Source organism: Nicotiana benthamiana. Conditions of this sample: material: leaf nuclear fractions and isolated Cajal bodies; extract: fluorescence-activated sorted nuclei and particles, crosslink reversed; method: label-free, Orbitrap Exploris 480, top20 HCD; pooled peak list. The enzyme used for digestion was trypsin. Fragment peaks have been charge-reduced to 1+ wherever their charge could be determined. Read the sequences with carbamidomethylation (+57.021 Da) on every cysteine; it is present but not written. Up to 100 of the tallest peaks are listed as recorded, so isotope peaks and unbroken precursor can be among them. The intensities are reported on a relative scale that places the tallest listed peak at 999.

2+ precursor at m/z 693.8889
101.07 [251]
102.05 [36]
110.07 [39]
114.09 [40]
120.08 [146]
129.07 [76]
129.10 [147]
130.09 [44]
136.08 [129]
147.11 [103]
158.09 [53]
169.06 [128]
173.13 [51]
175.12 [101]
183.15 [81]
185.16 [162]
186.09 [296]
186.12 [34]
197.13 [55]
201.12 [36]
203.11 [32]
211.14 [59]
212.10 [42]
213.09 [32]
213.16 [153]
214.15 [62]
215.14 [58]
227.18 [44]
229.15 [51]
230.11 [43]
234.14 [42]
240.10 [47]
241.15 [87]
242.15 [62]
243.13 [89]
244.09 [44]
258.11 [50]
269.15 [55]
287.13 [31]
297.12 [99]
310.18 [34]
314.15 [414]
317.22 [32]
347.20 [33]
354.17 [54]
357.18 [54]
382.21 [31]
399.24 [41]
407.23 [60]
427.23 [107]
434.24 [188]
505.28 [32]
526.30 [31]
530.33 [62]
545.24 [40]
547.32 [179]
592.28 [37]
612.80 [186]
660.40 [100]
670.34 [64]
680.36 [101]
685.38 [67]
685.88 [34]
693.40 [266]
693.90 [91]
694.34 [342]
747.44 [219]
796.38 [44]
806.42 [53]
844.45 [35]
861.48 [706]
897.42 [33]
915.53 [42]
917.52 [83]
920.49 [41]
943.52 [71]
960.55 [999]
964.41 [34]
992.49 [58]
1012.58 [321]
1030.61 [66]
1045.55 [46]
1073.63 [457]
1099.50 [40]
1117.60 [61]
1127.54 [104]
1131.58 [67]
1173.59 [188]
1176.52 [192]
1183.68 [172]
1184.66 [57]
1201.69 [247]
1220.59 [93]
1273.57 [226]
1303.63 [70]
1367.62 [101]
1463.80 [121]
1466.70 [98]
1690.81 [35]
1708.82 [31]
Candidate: GQQIVNSIISTAR - 0.99
Modified residues: none; Calculated mass: 1385.7627 Da; Share of listed intensity explained: 50%; Bond coverage: 10 of 12; Measured neutral mass: 1385.763 Da; Order taken from the database: G1-Q2, T11-A12
Peak assignments: 101.07 -> Q immonium, 158.09 -> a2, 169.06 -> b2-NH3, 173.13 -> SI-CO internal, 175.12 -> y1, 185.16 -> IV-CO internal, 186.09 -> b2, 201.12 -> SI internal, 213.16 -> IV internal, 214.15 -> QI-CO internal, 227.18 -> II internal, 242.15 -> QI internal, 297.12 -> b3-NH3, 314.15 -> b3, 347.20 -> y3, 399.24 -> a4, 427.23 -> b4, 434.24 -> y4, 526.30 -> b5, 547.32 -> y5, 660.40 -> y6, 747.44 -> y7, 844.45 -> y8-NH3, 861.48 -> y8, 943.52 -> y9-NH3, 960.55 -> y9, 1073.63 -> y10, 1183.68 -> y11-H2O, 1184.66 -> y11-NH3, 1201.69 -> y11